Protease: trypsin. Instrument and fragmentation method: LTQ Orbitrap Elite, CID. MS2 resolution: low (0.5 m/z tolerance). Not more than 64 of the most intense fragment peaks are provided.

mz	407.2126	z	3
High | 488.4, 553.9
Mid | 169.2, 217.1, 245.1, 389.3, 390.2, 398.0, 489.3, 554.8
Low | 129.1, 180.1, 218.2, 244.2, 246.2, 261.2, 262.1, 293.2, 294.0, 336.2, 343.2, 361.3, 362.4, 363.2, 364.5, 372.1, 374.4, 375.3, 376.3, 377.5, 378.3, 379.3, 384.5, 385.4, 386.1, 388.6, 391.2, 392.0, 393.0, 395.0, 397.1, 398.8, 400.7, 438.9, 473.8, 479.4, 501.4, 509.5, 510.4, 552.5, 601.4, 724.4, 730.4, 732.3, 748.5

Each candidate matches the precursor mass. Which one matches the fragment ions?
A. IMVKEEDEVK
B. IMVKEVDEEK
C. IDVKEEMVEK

A (IMVKEEDEVK). Matches (b and y ions) = 10 for A, 7 for B and 3 for C.

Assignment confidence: 99%
Annotated peaks:
375.3,y3
748.5,y6
438.9,y7^2
488.4,y8^2
553.9,y9^2
245.1,b2
730.4,b6
217.1,a2